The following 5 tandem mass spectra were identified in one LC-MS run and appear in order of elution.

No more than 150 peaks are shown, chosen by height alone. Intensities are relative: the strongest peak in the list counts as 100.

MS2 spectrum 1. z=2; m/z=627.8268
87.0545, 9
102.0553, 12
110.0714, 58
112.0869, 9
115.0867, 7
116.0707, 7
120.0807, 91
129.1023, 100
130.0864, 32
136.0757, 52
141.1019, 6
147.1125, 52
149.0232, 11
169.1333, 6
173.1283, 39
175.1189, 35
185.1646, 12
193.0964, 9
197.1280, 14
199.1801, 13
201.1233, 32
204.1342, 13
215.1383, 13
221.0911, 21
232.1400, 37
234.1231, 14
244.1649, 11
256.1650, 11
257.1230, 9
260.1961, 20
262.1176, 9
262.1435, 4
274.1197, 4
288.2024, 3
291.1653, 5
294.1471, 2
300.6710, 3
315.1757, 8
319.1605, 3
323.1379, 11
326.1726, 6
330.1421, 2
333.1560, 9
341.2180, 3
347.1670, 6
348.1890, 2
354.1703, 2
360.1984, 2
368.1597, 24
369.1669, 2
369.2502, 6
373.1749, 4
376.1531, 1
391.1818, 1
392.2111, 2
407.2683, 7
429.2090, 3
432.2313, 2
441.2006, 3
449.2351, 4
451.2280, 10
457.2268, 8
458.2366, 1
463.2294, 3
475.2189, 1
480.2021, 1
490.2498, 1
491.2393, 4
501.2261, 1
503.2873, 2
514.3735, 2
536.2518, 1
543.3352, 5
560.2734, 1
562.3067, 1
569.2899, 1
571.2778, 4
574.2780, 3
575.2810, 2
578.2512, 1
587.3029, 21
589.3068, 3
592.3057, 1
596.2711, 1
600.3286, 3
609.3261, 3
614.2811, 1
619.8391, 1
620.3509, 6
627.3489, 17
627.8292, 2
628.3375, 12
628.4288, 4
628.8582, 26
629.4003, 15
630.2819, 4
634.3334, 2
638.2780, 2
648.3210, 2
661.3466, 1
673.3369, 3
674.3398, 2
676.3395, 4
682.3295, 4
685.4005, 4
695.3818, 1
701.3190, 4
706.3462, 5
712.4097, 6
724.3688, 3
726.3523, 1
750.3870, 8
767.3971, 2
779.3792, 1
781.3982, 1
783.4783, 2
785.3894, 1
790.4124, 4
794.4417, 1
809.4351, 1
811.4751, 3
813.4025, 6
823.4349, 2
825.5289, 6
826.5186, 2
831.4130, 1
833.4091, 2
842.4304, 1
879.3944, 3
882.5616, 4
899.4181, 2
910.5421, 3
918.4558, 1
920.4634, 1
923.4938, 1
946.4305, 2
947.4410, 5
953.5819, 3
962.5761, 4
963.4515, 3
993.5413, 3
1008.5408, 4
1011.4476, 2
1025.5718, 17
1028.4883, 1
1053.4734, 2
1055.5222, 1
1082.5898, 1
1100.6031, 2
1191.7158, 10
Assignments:
* 147.11 = y1+ +K
* 262.14 = y2+ +D
* 391.18 = y3+ +E
* 490.25 = y4+ +V
* 587.30 = y5+ +P
* 724.37 = y6+ +H
* 823.43 = y7+ +V
* 993.54 = y9+ +AV
* 262.12 = b2+ +NF
* 333.16 = b3+ +A
* 432.23 = b4+ +V
* 129.10 = y1-H2O+
* 130.09 = y1-NH3+
* 373.17 = y3-H2O+
* 569.29 = y5-H2O+
* 706.35 = y6-H2O+
* 354.17 = y6-NH3++
* 326.17 = b6-NH3++
* 87.05 = a1+
* 234.12 = a2+
* 627.83 = precursor++
* 441.20 = internal-PVED
* 463.23 = internal-HPVE
* 102.06 = imm E
* 110.07 = imm H
* 120.08 = imm F
Candidate peptides: {"NFAVVHPVEDK": "confident"}
Elemental formula: C57H87N15O17 | Precursor error: -1.1 ppm | Matched intensity: 36% | Protein: serine--tRNA ligase (G4VIZ9)

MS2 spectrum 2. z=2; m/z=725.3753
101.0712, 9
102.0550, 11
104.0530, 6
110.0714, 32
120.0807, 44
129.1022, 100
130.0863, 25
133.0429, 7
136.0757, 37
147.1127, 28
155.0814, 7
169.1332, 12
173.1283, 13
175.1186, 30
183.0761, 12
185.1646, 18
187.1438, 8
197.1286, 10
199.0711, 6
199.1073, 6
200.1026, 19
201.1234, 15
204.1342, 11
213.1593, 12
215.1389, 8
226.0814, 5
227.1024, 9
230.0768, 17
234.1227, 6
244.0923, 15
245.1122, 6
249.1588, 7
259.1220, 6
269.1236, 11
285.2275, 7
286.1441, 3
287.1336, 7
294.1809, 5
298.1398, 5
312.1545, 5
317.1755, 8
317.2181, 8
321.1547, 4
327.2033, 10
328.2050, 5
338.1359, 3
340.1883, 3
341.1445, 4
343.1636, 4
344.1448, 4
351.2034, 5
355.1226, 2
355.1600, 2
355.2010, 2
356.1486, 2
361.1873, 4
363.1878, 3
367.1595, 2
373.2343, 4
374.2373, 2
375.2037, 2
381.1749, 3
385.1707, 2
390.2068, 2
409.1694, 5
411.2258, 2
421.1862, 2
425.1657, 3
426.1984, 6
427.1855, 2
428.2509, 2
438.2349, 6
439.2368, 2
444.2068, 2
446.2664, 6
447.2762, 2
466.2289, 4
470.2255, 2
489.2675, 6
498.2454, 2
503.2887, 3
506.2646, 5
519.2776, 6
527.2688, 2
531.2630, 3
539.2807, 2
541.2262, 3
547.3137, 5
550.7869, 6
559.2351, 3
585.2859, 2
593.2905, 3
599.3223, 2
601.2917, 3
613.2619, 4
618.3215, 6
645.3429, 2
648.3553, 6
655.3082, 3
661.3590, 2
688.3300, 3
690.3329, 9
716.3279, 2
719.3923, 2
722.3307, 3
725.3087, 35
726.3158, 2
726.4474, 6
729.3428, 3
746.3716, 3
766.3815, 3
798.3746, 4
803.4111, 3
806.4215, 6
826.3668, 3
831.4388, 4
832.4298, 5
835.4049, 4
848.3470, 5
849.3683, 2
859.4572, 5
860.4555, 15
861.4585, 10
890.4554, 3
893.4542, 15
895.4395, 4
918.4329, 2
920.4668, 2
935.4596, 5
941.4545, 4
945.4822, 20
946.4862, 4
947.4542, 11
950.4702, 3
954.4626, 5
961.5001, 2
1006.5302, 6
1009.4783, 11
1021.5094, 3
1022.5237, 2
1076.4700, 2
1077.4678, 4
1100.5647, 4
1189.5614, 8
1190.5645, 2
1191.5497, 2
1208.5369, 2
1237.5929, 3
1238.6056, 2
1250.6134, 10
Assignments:
* 175.12 = y1+ +R
* 390.21 = y3+ +TN
* 527.27 = y4+ +H
* 690.33 = y5+ +Y
* 803.41 = y6+ +I
* 950.47 = y7+ +F
* 1021.51 = y8+ +A
* 1237.59 = y10+ +TD
* 213.16 = b2+ +VL
* 411.23 = b4-H2O+
* 185.16 = a2+
* 110.07 = imm H
* 120.08 = imm F
* 136.08 = imm Y
* 1238.61 = y10+ M+1
Candidate peptides: {"VLTDAFIYHTNR": "probable"}
Elemental formula: C66H100N18O19 | Precursor error: -3.6 ppm | Matched intensity: 19% | Protein: GCV_T domain-containing protein (A0A3Q0KSV2)
Apparently also in the isolation window: MKLEVC(cam)SYSGFK [z=2] - y1+ 147.11, y2+ 294.18, y3+ 351.20, y4+ 438.23, y6+ 688.33, y9+ 1076.47

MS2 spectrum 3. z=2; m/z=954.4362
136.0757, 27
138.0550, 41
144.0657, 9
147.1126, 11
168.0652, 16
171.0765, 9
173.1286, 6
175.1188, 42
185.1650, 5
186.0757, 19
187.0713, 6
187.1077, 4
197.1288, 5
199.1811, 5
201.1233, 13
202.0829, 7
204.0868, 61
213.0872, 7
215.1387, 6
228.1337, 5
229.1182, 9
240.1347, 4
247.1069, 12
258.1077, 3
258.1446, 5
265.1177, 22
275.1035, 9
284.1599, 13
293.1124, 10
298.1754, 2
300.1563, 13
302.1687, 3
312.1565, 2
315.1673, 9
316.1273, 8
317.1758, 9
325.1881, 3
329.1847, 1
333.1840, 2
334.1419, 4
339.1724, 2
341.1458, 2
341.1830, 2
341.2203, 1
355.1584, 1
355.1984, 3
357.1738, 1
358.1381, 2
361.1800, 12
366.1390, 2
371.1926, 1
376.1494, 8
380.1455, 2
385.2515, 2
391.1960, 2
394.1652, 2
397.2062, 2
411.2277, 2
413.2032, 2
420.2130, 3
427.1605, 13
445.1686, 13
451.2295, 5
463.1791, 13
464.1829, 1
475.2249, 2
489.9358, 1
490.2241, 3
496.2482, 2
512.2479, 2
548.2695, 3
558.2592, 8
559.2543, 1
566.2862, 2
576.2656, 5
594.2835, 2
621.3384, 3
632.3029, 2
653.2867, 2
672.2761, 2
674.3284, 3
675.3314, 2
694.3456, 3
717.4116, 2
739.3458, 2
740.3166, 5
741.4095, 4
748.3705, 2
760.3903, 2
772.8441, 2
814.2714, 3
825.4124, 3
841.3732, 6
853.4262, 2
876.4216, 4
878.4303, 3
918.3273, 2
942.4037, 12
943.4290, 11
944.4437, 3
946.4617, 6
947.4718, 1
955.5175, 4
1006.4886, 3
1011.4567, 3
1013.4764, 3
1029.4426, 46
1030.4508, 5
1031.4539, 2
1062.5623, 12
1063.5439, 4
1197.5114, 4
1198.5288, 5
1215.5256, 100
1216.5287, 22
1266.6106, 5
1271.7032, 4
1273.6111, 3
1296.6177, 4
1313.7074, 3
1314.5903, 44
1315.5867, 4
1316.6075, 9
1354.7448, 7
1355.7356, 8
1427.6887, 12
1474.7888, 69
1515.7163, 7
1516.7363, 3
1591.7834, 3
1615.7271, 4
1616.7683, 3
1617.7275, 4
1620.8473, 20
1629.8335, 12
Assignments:
* 175.12 = y1+ +R
* 361.18 = y3+ +AD
* 490.22 = y4+ +E
* 653.29 = y5+ +Y
* 740.32 = y6+ +S
* 841.37 = y7+ +T
* 942.40 = y8+ +T
* 1029.44 = y9+ +S
* 1215.53 = y10+ +W
* 1314.59 = y11+ +V
* 1427.69 = y12+ +L
* 1615.73 = y14+ +TS
* 293.11 = b2+ +EY
* 394.17 = b3+ +T
* 594.28 = b5+ +SL
* 1197.51 = y10-H2O+
* 275.10 = b2-H2O+
* 376.15 = b3-H2O+
* 463.18 = b4-H2O+
* 576.27 = b5-H2O+
* 265.12 = a2+
* 284.16 = internal-TSL-H2O
* 302.17 = internal-TSL
* 380.15 = internal-SYE
* 136.08 = imm Y
* 464.18 = b4-H2O+ M+1
* 1030.45 = y9+ M+1
* 1031.45 = y9+ M+2
* 1216.53 = y10+ M+1
* 1315.59 = y11+ M+1
Candidate peptides: {"EYTSLVWSTTSYEADR": "confident"}
Elemental formula: C84H122N20O31 | Precursor error: -0.3 ppm | Matched intensity: 40%

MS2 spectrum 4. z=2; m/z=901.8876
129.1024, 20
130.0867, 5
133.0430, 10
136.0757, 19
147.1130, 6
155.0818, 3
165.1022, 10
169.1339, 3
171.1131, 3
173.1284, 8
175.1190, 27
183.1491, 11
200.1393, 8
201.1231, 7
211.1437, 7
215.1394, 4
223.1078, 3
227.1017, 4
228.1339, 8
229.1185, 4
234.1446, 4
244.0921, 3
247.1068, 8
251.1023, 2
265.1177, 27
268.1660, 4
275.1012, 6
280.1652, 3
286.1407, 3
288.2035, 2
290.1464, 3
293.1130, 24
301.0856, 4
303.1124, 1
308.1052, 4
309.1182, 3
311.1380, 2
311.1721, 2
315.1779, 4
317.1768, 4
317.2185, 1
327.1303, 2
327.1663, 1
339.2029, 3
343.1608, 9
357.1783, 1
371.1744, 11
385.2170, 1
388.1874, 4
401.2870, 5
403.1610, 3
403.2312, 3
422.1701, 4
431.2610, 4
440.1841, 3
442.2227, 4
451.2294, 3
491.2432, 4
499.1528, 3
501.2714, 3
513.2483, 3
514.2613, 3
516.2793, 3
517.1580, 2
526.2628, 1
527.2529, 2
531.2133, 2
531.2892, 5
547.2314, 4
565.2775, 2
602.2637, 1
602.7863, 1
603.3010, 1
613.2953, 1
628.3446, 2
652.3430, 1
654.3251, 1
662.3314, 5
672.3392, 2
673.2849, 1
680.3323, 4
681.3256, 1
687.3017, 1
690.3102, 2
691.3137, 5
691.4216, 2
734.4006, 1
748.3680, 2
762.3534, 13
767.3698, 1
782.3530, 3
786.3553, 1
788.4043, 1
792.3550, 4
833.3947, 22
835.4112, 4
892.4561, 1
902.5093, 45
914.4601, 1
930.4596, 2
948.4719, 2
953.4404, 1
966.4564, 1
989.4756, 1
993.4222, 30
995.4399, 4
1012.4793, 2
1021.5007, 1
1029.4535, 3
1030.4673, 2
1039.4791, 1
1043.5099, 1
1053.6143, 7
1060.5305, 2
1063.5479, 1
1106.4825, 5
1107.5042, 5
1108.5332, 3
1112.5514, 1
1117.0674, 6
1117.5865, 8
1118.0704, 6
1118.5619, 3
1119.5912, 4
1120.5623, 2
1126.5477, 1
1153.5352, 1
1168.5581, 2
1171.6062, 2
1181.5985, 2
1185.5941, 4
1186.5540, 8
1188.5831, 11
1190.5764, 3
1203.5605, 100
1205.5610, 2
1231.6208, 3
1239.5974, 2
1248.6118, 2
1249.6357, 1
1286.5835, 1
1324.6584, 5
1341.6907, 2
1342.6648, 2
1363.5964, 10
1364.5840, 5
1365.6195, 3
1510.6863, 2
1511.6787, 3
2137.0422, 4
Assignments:
* 175.12 = y1+ +R
* 290.15 = y2+ +D
* 403.23 = y3+ +L
* 531.29 = y4+ +Q
* 691.31 = y5+ +C(cam)
* 762.35 = y6+ +A
* 833.39 = y7+ +A
* 993.42 = y8+ +C(cam)
* 1203.56 = y10+ +PL
* 1363.60 = y11+ +C(cam)
* 293.11 = b2+ +EY
* 440.18 = b3+ +F
* 385.22 = y3-H2O+
* 514.26 = y4-NH3+
* 275.10 = b2-H2O+
* 422.17 = b3-H2O+
* 265.12 = a2+
* 183.15 = internal-PL-CO
* 201.12 = internal-LD-CO
* 211.14 = internal-PL
* 229.12 = internal-LD
* 303.11 = internal-C(cam)AA
* 308.11 = internal-FC(cam)
* 311.14 = internal-YF
* 357.18 = internal-QLD
* 371.17 = internal-C(cam)PL
* 513.25 = internal-PLC(cam)AA
* 673.28 = internal-PLC(cam)AAC(cam)
* 133.04 = imm C(cam)
* 136.08 = imm Y
Candidate peptides: {"EYFC(cam)PLC(cam)AAC(cam)QLDR": "confident"}
Elemental formula: C76H115N21O24S3 | Precursor error: +1.1 ppm | Matched intensity: 46% | Protein: Putative placenta-specificprotein 8 protein (C15 protein) (Onzin) (G4VTB5)

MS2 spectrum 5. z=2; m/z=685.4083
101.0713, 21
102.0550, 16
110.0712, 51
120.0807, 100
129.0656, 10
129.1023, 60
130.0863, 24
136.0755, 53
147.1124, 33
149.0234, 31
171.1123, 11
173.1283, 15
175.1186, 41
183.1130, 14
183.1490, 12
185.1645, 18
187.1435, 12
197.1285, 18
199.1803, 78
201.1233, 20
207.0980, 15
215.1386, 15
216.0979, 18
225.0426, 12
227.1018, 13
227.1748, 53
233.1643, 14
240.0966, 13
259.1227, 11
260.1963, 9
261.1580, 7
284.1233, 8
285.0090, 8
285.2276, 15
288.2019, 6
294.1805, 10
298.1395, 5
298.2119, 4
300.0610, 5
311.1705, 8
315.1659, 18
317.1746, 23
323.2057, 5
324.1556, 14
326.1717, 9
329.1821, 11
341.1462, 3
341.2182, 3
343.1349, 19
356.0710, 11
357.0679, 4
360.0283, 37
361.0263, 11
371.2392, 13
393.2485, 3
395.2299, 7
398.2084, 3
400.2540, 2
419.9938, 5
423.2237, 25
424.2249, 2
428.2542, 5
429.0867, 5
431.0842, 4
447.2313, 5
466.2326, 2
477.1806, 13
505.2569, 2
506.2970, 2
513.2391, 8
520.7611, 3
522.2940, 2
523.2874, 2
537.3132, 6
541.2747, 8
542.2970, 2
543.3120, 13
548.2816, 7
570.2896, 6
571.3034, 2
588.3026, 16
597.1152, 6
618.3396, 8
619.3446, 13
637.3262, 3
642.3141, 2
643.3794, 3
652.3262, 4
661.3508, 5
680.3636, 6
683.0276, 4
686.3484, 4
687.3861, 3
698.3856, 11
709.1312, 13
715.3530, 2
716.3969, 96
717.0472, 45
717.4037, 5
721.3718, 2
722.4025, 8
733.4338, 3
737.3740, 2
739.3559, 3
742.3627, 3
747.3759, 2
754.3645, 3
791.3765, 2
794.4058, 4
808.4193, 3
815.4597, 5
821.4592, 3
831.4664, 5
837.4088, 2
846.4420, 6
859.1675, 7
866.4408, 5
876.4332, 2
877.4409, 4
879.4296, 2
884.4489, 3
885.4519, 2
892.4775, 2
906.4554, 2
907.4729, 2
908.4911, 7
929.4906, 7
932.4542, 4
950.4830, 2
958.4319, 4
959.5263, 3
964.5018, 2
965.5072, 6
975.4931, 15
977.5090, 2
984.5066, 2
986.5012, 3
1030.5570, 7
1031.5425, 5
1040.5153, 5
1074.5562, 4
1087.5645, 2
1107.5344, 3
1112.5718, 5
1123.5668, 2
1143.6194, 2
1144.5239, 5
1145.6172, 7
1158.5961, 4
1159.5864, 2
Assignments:
* 147.11 = y1+ +K
* 294.18 = y2+ +F
* 393.25 = y3+ +V
* 522.29 = y4+ +E
* 619.34 = y5+ +P
* 716.40 = y6+ +P
* 815.46 = y7+ +V
* 1030.56 = y9+ +TN
* 227.17 = b2+ +LI
* 129.10 = y1-H2O+
* 130.09 = y1-NH3+
* 698.39 = y6-H2O+
* 199.18 = a2+
* 311.17 = internal-NVP
* 315.17 = internal-TNV
* 324.16 = internal-PPE
* 326.17 = internal-PEV
* 329.18 = internal-ITN
* 423.22 = internal-VPPE
* 570.29 = internal-PPEVF
* 102.06 = imm E
* 120.08 = imm F
* 424.22 = internal-VPPE M+1
* 717.40 = y6+ M+1
Candidate peptides: {"LIITNVPPEVFK": "confident"}
Elemental formula: C66H108N14O17 | Precursor error: +0.3 ppm | Matched intensity: 37% | Protein: Nebula, putative (G4M1T0)

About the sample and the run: The sample comes from Schistosoma mansoni. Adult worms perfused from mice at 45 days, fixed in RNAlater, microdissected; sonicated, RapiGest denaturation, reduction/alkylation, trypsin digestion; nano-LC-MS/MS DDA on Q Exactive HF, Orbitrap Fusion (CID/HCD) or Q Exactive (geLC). The sample: material: male head; time: adult, 45 days after mouse infection; sex: male. Proteolytic enzyme: trypsin.